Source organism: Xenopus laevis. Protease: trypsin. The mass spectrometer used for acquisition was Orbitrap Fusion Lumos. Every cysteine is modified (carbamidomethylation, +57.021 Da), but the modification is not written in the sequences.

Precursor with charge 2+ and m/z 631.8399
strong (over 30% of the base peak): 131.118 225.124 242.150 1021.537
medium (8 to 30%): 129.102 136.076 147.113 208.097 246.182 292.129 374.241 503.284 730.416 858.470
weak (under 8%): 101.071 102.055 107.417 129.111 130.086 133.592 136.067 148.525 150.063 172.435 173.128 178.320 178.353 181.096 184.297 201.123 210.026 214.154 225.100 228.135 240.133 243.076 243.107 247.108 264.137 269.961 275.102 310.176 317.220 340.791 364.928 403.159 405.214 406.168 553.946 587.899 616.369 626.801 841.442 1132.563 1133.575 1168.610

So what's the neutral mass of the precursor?
It comes to 1261.665 Da, via (m/z − 1.00728) × 2.

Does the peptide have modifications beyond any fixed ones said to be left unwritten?
Negative.

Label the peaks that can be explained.
147.113	y(1)
246.182	y(2)
317.220	y(3)
374.241	y(4)
503.284	y(5)
616.369	y(6)
730.416	y(7)
858.470	y(8)
1021.537	y(9)
242.150	b(2)
405.214	b(3)
129.102	y(1)-H2O
130.086	y(1)-NH3
841.442	y(8)-NH3
1132.563	y(10)-NH3
225.124	b(2)-NH3
214.154	a(2)
228.135	int NL
264.137	int QY-CO
292.129	int QY
101.071	Q immonium
102.055	E immonium
136.076	Y immonium
1133.575	y(10)-NH3 isotope

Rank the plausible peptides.
1. LQYQNLEGAVK: confident, 99%

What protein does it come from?
Plectin isoform X1 (plec.S, A0A8J1L4U2), residues 1182 to 1192 (not unique: other genes encoding it, 4).

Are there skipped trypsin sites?
None were missed.

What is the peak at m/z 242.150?
Assignment for m/z 242.150: b(2), i.e. the first 2 residues (LQ), charge 1+.

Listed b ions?
b2 and b3.